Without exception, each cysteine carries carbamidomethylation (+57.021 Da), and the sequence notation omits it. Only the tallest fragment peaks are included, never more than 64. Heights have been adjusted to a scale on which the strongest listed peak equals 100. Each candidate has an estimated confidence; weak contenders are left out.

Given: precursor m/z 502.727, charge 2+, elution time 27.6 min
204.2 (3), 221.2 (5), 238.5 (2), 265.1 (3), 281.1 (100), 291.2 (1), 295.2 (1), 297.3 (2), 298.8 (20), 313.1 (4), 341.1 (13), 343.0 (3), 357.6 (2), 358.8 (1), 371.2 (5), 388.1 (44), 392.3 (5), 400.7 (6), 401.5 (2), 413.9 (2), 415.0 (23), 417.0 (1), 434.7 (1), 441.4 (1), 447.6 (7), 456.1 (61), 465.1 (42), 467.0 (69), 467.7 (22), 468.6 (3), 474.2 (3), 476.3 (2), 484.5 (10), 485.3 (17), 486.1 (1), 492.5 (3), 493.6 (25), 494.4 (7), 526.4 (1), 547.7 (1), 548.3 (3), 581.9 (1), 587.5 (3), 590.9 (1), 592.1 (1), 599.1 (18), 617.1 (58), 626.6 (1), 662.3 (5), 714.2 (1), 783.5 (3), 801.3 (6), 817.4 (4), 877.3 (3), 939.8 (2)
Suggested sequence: QTINCPSQG (prob. 98%)
Modified residues: only the fixed ones; Molecular formula: C39H65N13O16S; Explained intensity: 27%; Backbone bonds with an ion: 4 of 8; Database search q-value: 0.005; Protein match: Glucose dehydrogenase (Gld, A0A8X6QQY3); Protein positions: 566-574; Order taken from the database: Q1-I3, P6-S7, Q8-G9
Peak identities: y2 at 204.2 | b3 at 343.0 | y4-NH3 at 371.2 | y4 at 388.1 | precursor-H2O 2+ at 493.6 | y5 at 548.3 | b5-H2O at 599.1 | b5 at 617.1 | y6 at 662.3 | b7 at 801.3

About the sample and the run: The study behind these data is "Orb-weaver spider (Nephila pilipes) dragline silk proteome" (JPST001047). Source species: Nephila pilipes. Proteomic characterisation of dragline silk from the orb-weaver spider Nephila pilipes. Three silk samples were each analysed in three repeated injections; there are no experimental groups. Sample conditions: material: dragline silk. Proteins were proteolysed with trypsin. Instrument of acquisition: LTQ Orbitrap. MS2 resolution: low (0.5 m/z tolerance).